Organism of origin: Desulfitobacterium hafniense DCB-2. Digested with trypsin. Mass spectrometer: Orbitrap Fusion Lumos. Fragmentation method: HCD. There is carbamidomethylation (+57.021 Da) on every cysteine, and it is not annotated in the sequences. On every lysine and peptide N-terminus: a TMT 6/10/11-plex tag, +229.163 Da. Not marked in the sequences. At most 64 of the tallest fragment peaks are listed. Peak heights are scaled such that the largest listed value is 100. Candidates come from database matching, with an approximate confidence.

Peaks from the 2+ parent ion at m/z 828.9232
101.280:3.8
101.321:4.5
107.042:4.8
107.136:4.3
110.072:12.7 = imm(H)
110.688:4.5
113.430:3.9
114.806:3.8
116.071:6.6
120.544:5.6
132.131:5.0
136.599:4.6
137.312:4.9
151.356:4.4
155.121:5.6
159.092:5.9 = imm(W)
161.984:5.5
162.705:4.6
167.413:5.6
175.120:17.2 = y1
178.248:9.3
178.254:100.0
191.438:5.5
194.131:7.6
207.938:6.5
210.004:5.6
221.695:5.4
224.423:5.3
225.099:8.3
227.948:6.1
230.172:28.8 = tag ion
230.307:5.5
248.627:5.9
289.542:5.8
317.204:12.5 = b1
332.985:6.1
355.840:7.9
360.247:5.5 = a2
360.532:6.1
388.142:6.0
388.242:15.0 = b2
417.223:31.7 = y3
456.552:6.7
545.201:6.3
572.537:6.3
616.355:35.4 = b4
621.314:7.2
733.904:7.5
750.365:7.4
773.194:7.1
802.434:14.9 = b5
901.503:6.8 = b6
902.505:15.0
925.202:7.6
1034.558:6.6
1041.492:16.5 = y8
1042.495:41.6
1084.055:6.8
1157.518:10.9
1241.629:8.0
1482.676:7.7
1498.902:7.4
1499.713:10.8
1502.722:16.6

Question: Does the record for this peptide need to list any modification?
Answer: Modifications to report: none.

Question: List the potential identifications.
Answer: SALDWVSHDQNR (confident)

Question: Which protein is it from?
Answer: Hydrogenase large subunit domain protein (Dhaf_0996, B8FYG9), residues 16 to 27.